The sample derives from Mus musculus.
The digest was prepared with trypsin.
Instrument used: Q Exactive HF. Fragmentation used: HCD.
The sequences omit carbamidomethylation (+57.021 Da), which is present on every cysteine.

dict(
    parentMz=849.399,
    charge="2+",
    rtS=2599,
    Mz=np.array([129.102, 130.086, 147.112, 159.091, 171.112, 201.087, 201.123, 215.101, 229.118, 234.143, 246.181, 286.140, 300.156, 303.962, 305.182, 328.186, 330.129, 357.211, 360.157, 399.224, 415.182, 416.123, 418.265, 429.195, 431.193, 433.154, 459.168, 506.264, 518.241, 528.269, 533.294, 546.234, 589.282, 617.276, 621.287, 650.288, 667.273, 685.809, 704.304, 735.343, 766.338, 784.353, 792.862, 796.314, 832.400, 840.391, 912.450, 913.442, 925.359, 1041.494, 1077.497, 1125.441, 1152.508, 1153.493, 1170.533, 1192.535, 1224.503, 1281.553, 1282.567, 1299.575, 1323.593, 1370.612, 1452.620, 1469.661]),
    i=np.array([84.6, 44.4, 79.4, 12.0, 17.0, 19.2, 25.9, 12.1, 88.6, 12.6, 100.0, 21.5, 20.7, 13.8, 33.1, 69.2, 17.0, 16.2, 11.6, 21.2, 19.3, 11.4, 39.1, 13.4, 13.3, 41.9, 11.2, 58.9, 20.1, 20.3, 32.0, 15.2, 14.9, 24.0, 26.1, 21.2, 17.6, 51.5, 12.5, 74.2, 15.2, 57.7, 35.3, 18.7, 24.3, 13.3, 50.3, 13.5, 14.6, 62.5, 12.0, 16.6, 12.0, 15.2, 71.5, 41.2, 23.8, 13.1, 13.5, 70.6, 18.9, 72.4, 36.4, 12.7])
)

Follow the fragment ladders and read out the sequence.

The uncharged mass of the precursor at m/z 849.399 (2+) is 1696.783 Da.

y ladder, read from the C-terminal end, beginning with water plus a proton (19.018):
y1 147.112: +128.094 = K
y2 246.181: +99.069 = V
y4 506.264: +260.083 = possibly E + M (order not shown)
y5 621.287: +115.023 = D
y6 784.353: +163.066 = Y
y7 912.450: +128.097 = K
y8 1041.494: +129.044 = E
y9 1170.533: +129.039 = E
y10 1299.575: +129.042 = E
y11 1370.612: +71.037 = A
Gap from the last y ion to MH+: 327.18 = an unresolved gap

Reading the b ions from the N-terminus, with a proton (1.007) as the start:
b2 229.118: +228.111 = possibly D + L/I, or E + V, or M + P (order not shown)
b3 328.186: +99.068 = V
b4 399.224: +71.038 = A
b5 528.269: +129.045 = E
b 1077.497: +549.228 = an unresolved gap
b 1192.535: +115.038 = D
b 1452.620: +260.085 = possibly E + M (order not shown)
From the last b ion up to MH+ less water: 227.16 = possibly K + V (order not shown)

Partial sequence: {228.111}VAEEEKYD{260.085}VK.

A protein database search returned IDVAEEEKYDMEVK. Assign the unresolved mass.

The gap of 228.111 is ID, calculated 228.111.
The gap of 260.085 is ME, calculated 260.083.
Calculated mass 1696.787 Da; observed 1696.783 Da.

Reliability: 99%
Fragment assignments: 129.102 [y1-18], 130.086 [y1-17], 147.112 [y1], 171.112 [int VA], 201.087 [int AE], 201.123 [a2], 215.101 [int DV], 229.118 [b2], 246.181 [y2], 286.140 [int DVA], 300.156 [int VAE], 328.186 [b3], 330.129 [int AEE], 357.211 [y3-18], 360.157 [int MEV], 399.224 [b4], 415.182 [int DVAE], 429.195 [int VAEE], 459.168 [int AEEE], 506.264 [y4], 528.269 [b5], 621.287 [y5], 650.288 [y10(2+)], 685.809 [y11(2+)], 735.343 [y12(2+)], 766.338 [y6-18], 784.353 [y6], 792.862 [y13(2+)], 840.391 [precursor-18(2+)], 912.450 [y7], 1041.494 [y8], 1077.497 [b9], 1170.533 [y9], 1192.535 [b10], 1281.553 [y10-18], 1282.567 [y10-18 13C], 1299.575 [y10], 1370.612 [y11], 1452.620 [b12]